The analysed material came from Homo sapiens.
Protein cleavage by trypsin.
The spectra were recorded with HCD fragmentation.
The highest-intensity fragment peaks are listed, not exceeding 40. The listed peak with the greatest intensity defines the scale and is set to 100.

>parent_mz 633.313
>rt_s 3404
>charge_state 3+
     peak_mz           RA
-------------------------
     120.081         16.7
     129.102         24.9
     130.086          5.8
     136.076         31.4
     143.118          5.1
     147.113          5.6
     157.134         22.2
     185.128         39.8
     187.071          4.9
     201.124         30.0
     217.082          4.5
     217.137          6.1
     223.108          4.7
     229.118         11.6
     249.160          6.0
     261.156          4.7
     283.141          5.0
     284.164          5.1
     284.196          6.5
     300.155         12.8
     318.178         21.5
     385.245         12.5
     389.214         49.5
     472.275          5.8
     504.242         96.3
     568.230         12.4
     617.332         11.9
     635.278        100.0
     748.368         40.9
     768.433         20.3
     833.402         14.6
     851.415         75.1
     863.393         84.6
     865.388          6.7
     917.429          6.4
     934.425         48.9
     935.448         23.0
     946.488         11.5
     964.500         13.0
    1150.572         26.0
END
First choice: LAVTSYTDIADLMDAGNK
How sure: secure
Close rivals: none
Modifications: none; Chemical formula: C81H132N20O30S; Calculated mass: 1896.9139 Da; Protein: Kinesin-like protein KIF1B (KIF1B, O60333); Protein positions: 184-201; Protein's organism: Homo sapiens; Precursor neutral mass: 1896.917 Da; Order taken from the database: L1-A2, Y6-D8
Fragment assignments: 129.102 is y1-H2O | 130.086 is y1-NH3 | 136.076 is imm(Y) | 147.113 is y1 | 157.134 is a2 | 185.128 is b2 | 187.071 is int(AD) | 201.124 is int(VT) | 217.082 is int(TD) | 229.118 is int(DI) | 261.156 is y2 | 284.196 is b3 | 300.155 is int(DIA) | 318.178 is y3 | 385.245 is b4 | 389.214 is y4 | 472.275 is b5 | 504.242 is y5 | 617.332 is b6-H2O | 635.278 is y6 | 748.368 is y7 | 833.402 is b8-H2O | 851.415 is b8 | 863.393 is y8 | 934.425 is y9 | 946.488 is b9-H2O | 964.500 is b9 | 1150.572 is b11